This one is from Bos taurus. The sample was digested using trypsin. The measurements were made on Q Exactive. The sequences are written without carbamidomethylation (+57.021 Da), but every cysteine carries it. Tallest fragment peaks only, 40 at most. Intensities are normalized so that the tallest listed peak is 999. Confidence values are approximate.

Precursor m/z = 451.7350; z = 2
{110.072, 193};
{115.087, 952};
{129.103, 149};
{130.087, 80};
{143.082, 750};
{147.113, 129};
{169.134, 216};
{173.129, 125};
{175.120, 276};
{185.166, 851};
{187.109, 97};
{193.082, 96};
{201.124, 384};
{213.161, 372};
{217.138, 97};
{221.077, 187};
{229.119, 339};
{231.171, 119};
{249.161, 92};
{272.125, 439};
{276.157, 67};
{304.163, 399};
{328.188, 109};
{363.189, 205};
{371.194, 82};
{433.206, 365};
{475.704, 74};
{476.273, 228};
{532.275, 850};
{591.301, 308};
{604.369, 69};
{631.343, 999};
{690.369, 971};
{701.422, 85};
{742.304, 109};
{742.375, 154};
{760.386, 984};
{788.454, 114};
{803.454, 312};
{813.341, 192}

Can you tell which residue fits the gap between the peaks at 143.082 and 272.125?
The spacing of 129.043 matches glutamate (E), whose residue mass is 129.043.

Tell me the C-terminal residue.
R = arginine.

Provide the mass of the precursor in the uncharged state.
With 1.00728 as the proton mass, (m/z − 1.00728) × 2 = 901.455 Da.

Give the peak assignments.
175.120 y1 +R, 304.163 y2 +E, 532.275 y4 +EV, 631.343 y5 +V, 760.386 y6 +E, 143.082 b2 +AA, 272.125 b3 +E, 371.194 b4 +V, 742.375 y6-H2O, 115.087 a2, 201.124 internal-EV-CO, 229.119 internal-EV, 328.188 internal-VEV

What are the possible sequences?
AAEVEVER (confidence 0.95)